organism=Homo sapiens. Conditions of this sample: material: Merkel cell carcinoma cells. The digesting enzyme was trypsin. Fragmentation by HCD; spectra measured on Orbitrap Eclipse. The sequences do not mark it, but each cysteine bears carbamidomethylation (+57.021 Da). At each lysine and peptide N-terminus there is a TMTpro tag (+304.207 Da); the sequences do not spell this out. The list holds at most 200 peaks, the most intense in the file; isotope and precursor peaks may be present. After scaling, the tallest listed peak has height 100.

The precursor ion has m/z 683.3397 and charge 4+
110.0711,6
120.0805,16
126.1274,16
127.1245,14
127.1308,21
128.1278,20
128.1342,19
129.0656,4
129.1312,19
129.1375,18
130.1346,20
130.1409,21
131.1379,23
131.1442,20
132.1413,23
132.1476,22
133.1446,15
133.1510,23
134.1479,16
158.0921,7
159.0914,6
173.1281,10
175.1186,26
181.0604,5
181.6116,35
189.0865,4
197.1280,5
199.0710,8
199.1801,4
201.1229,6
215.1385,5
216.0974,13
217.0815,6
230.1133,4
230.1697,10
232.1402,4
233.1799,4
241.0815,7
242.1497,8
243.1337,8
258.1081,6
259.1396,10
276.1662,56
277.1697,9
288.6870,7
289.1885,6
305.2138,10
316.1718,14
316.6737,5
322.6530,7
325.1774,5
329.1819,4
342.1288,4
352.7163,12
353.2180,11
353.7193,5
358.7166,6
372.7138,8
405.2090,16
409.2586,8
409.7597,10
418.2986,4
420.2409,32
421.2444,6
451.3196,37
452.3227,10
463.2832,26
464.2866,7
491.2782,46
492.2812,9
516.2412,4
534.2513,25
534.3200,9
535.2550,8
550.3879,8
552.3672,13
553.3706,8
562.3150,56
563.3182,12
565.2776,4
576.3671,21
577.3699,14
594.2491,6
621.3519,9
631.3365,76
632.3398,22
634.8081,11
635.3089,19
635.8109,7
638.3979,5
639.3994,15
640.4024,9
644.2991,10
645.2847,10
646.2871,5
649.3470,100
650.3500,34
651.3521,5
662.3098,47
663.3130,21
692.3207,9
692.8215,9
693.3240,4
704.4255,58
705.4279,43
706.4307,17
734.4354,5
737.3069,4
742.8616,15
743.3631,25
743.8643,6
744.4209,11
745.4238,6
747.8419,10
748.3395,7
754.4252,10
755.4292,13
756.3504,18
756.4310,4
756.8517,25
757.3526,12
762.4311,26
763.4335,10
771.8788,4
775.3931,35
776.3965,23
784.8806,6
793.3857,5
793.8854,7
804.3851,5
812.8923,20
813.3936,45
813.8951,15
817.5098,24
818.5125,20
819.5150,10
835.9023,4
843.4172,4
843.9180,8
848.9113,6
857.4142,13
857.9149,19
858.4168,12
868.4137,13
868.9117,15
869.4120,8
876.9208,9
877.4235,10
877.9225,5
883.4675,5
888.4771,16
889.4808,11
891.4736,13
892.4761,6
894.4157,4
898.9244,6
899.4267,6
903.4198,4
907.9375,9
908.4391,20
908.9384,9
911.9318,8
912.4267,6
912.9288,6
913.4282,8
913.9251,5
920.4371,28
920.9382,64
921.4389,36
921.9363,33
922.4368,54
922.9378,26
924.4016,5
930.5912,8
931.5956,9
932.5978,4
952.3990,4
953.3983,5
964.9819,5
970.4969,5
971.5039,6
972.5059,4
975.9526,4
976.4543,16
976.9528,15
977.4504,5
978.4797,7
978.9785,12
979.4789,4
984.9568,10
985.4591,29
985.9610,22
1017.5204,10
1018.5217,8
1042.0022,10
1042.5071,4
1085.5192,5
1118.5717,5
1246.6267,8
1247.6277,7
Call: DAASLESQLQDTQELLQEETR plus a sodium ion in place of a proton (+21.982 Da), site not determined (90%)
Protein match: Myosin-10 (MYH10, P35580)
Precursor neutral mass: 2729.330 Da
Marked peaks:
| m/z | ion |
|---|---|
| 126.1274 | tag reporter |
| 127.1245 | tag reporter |
| 127.1308 | tag reporter |
| 128.1278 | tag reporter |
| 128.1342 | tag reporter |
| 129.1312 | tag reporter |
| 129.1375 | tag reporter |
| 130.1346 | tag reporter |
| 130.1409 | tag reporter |
| 131.1379 | tag reporter |
| 131.1442 | tag reporter |
| 132.1413 | tag reporter |
| 132.1476 | tag reporter |
| 133.1446 | tag reporter |
| 133.1510 | tag reporter |
| 134.1479 | tag reporter |
| 158.0921 | y(1)-NH3 |
| 173.1281 | int(SL-CO) |
| 175.1186 | y(1) |
| 189.0865 | int(ES-CO) |
| 199.0710 | int(ES-H2O) |
| 201.1229 | int(SL) |
| 215.1385 | int(LE-CO) |
| 216.0974 | int(SQ) |
| 217.0815 | int(ES) |
| 230.1133 | int(TQ) |
| 242.1497 | int(QL) |
| 243.1337 | int(LE) |
| 258.1081 | int(QE) |
| 259.1396 | y(2)-NH3 |
| 276.1662 | y(2) |
| 277.1697 | y(2) isotope |
| 305.2138 | tag ion |
| 322.6530 | y(5)-H2O^2 |
| 329.1819 | int(SQL) |
| 405.2090 | y(3) |
| 420.2409 | b(1) |
| 421.2444 | b(1) isotope |
| 463.2832 | a(2) |
| 464.2866 | a(2) isotope |
| 491.2782 | b(2) |
| 492.2812 | b(2) isotope |
| 516.2412 | y(4)-H2O |
| 534.2513 | y(4) |
| 534.3200 | a(3) |
| 535.2550 | y(4) isotope |
| 562.3150 | b(3) |
| 563.3182 | b(3) isotope |
| 621.3519 | a(4) |
| 631.3365 | b(4)-H2O |
| 632.3398 | b(4)-H2O isotope |
| 644.2991 | y(5)-H2O |
| 645.2847 | y(5)-NH3 |
| 646.2871 | y(5)-NH3 isotope |
| 649.3470 | b(4) |
| 650.3500 | b(4) isotope |
| 651.3521 | b(4) 2nd isotope |
| 662.3098 | y(5) |
| 663.3130 | y(5) isotope |
| 692.3207 | y(11)^2 |
| 692.8215 | y(11)^2 isotope |
| 693.3240 | y(11)^2 2nd isotope |
| 734.4354 | a(5) |
| 744.4209 | b(5)-H2O |
| 745.4238 | b(5)-H2O isotope |
| 747.8419 | y(12)-NH3^2 |
| 748.3395 | y(12)-NH3^2 isotope |
| 756.3504 | y(12)^2 |
| 756.8517 | y(12)^2 isotope |
| 757.3526 | y(12)^2 2nd isotope |
| 762.4311 | b(5) |
| 763.4335 | b(5) isotope |
| 775.3931 | y(6) |
| 776.3965 | y(6) isotope |
| 804.3851 | y(13)-NH3^2 |
| 812.8923 | y(13)^2 |
| 868.4137 | y(14)-NH3^2 |
| 868.9117 | y(14)-NH3^2 isotope |
| 869.4120 | y(14)-NH3^2 2nd isotope |
| 876.9208 | y(14)^2 |
| 877.4235 | y(14)^2 isotope |
| 877.9225 | y(14)^2 2nd isotope |
| 888.4771 | y(7) |
| 889.4808 | y(7) isotope |
| 891.4736 | b(6) |
| 892.4761 | b(6) isotope |
| 911.9318 | y(15)-NH3^2 |
| 912.4267 | y(15)-NH3^2 isotope |
| 912.9288 | y(15)-NH3^2 2nd isotope |
| 913.4282 | y(15)-NH3^2 3rd isotope |
| 920.4371 | y(15)^2 |
| 975.9526 | y(16)-H2O^2 |
| 976.4543 | y(16)-NH3^2 |
| 976.9528 | y(16)-NH3^2 isotope |
| 977.4504 | y(16)-NH3^2 2nd isotope |
| 984.9568 | y(16)^2 |
| 1017.5204 | y(8) |
| 1018.5217 | y(8) isotope |
| 1246.6267 | y(10) |
| 1247.6277 | y(10) isotope |